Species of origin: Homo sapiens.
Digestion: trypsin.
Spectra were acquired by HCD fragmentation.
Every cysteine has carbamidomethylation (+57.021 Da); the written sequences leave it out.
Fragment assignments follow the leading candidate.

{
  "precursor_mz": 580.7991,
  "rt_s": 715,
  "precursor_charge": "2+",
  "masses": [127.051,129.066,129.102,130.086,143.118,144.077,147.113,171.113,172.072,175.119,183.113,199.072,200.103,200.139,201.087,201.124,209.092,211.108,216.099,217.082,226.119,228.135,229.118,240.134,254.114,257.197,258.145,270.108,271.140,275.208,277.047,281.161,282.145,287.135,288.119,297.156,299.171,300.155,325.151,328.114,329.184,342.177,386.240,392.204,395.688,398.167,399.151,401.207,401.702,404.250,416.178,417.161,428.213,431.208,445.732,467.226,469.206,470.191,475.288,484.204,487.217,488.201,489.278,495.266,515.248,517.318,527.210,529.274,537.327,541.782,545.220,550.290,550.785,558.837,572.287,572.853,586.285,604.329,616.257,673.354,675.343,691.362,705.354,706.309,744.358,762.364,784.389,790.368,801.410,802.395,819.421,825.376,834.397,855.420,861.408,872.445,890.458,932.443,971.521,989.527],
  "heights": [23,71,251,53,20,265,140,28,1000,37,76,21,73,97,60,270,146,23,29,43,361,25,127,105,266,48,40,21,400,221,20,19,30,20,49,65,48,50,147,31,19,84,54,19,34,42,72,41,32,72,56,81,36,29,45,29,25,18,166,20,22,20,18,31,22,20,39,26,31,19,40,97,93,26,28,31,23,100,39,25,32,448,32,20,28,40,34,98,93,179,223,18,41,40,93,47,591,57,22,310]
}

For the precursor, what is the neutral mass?
1159.584 Da, where the mass equals 2 times (m/z − 1.00728).

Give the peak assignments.
y1 = 147.113 | y2 = 275.208 | y3 = 404.250 | y4 = 475.288 | y5 = 604.329 | y6 = 691.362 | y7 = 819.421 | y8 = 890.458 | y8++ = 445.732 | y9 = 989.527 | y9++ = 495.266 | b1 = 172.072 | b2 = 271.140 | b3 = 342.177 | y1-H2O = 129.102 | y1-NH3 = 130.086 | y2-H2O = 257.197 | y3-H2O = 386.240 | y6-H2O = 673.354 | y7-H2O = 801.410 | y7-NH3 = 802.395 | y7-H2O++ = 401.207 | y7-NH3++ = 401.702 | y8-H2O = 872.445 | y9-H2O = 971.521 | b2-NH3 = 254.114 | b3-NH3 = 325.151 | a1 = 144.077 | prec-NH3++ = 572.287 | internal-VA-CO = 143.118 | internal-VA = 171.113 | internal-SE-H2O = 199.072 | internal-AQ = 200.103 | internal-EA = 201.087 | internal-QS = 216.099 | internal-SE = 217.082 | internal-EK-H2O = 240.134 | internal-EK = 258.145 | internal-SEA-H2O = 270.108 | internal-AQS = 287.135 | internal-SEA = 288.119 | internal-VAQ = 299.171 | internal-AEK = 329.184 | internal-AQSE = 416.178 | internal-SEAE = 417.161

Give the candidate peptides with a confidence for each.
[Carbamyl]-QVAQSEAEKK [0.99]

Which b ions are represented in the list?
b1, b2 and b3.

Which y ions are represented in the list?
y1, y2, y3, y4, y5, y6, y7, y8 and y9.